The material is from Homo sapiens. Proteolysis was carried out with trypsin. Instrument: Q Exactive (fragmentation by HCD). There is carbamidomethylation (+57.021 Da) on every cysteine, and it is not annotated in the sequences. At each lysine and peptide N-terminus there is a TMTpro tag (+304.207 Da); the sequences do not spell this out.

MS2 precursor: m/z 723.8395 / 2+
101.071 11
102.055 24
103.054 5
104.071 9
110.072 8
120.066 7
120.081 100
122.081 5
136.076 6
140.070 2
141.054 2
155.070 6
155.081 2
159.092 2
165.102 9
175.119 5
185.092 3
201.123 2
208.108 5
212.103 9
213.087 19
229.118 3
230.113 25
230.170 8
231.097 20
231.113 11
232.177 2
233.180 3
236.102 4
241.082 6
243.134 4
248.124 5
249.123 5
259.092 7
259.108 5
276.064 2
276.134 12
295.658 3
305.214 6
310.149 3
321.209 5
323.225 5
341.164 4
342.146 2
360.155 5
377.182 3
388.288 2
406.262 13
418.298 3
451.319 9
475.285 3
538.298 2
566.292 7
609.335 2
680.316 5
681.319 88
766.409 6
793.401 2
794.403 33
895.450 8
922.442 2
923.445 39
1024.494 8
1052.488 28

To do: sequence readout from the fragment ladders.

Neutral precursor mass: 1445.664 Da, from m/z 723.8395 at charge 2+.

For the b series, read from the N-terminus and start from a proton (1.007):
b1 406.262: +405.255 = T with the terminal +304.21
b2 566.292: +160.030 = C(+57.02)
b3 681.319: +115.027 = D
b4 794.403: +113.084 = L/I
b5 923.445: +129.042 = E
b6 1052.488: +129.043 = E
MH+ minus water minus the last b ion: 376.17 = unidentified residues

What the steps support is TCDLEE<gap 376.17>; they leave the rest open. L is written for L/I.

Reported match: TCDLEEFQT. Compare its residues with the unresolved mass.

376.17 = FQT (calculated 376.175)
Total: 1445.667 Da calculated, 1445.664 Da from the precursor.

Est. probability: 99%
Ion assignments: 101.071 is imm Q; 102.055 is y1-H2O; 120.066 is y1; 120.081 is imm F; 201.123 is int DL-CO; 229.118 is int DL; 230.113 is y2-H2O; 231.097 is y2-NH3; 241.082 is int EE-H2O; 243.134 is int LE; 248.124 is y2; 259.092 is int EE; 276.064 is int CD; 276.134 is int FQ; 305.214 is whole tag; 377.182 is y3-H2O; 406.262 is b1; 538.298 is a2; 566.292 is b2; 681.319 is b3; 766.409 is a4; 794.403 is b4; 895.450 is a5; 923.445 is b5; 1024.494 is a6; 1052.488 is b6